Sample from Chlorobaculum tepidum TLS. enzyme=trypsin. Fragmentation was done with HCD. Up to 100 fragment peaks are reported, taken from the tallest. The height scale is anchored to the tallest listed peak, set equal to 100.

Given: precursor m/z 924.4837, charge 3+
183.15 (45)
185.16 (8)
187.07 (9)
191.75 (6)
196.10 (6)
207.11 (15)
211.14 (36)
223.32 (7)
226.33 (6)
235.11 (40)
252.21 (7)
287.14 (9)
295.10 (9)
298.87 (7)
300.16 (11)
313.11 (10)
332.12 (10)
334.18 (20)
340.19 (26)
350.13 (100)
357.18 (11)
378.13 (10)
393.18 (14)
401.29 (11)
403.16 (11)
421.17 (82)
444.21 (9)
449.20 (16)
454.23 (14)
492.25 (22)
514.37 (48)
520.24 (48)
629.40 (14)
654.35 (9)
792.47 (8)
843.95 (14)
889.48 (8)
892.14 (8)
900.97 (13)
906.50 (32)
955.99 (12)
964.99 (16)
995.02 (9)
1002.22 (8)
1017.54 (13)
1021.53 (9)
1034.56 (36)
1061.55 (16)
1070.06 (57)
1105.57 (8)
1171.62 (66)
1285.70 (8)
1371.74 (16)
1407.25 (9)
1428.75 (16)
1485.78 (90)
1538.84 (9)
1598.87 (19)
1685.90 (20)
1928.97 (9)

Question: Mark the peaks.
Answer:
- internal IP-CO, 183.15
- b2, 187.07
- internal YA-CO, 207.11
- internal IP, 211.14
- internal YA, 235.11
- b3-H2O, 332.12
- internal YAV, 334.18
- internal PIE, 340.19
- b3, 350.13
- internal IEN, 357.18
- a4, 393.18
- y3, 401.29
- b4-H2O, 403.16
- b4, 421.17
- internal IENS, 444.21
- internal DYAV, 449.20
- internal PIEN, 454.23
- a5, 492.25
- y4, 514.37
- b5, 520.24
- y5, 629.40
- internal PIENSL, 654.35
- y6, 792.47
- y7-NH3, 889.48
- y7, 906.50
- y17-H2O 2+, 955.99
- y17 2+, 964.99
- y8-NH3, 1017.54
- y18 2+, 1021.53
- y8, 1034.56
- y19-NH3 2+, 1061.55
- y19 2+, 1070.06
- y9, 1171.62
- y11, 1371.74
- y12, 1428.75
- y13, 1485.78
- y14, 1598.87
- y15, 1685.90
- y17, 1928.97

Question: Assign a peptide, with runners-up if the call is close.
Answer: ADYAVIPIENSLGGSIHQNYDLLLR (very strong)

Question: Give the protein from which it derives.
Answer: Prephenate dehydratase (pheA, Q8KBW6), residues 44 to 68.